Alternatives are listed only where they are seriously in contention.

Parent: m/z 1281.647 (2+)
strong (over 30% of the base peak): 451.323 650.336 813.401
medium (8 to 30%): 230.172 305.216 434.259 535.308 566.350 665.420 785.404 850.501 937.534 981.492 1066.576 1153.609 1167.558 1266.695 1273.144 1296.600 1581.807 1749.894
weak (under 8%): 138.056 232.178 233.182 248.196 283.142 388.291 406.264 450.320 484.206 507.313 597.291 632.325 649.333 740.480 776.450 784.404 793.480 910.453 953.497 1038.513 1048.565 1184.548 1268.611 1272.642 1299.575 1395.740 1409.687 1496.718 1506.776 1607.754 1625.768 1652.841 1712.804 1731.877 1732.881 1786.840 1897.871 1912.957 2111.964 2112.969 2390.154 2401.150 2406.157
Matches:
  [TMTpro]-ETDYPAGEELSESGQVDK[TMTpro]	0.99
Chemical formula: C97[13C]14H174N22[15N]4O42
Backbone bonds with an ion: 17 of 17
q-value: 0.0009
Taxon: Mus musculus
Stretches of unproven order: none
Marked peaks:
451.323	y1
566.350	y2
665.420	y3
793.480	y4
850.501	y5
937.534	y6
1066.576	y7
1153.609	y8
1266.695	y9
1395.740	y10
1581.807	y12
1652.841	y13
1749.894	y14
1912.957	y15
434.259	b1
535.308	b2
650.336	b3
813.401	b4
910.453	b5
981.492	b6
1038.513	b7
1167.558	b8
1296.600	b9
1409.687	b10
1496.718	b11
1625.768	b12
1712.804	b13
1897.871	b15
2111.964	b17
776.450	y4-NH3
1048.565	y7-H2O
1506.776	y11-H2O
1731.877	y14-H2O
1732.881	y14-NH3
632.325	b3-H2O
1607.754	b12-H2O
406.264	a1
507.313	a2
785.404	a4
953.497	a6
1268.611	a9
1272.642	p-H2O++
1273.144	p-NH3++
484.206	int(PAGEE)
597.291	int(PAGEEL)
305.216	whole tag
2112.969	b17 isotope

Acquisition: Sampled organism(s): Mus musculus. For digestion, trypsin was used. MS2 spectra: HCD, acquired on Orbitrap Exploris 480.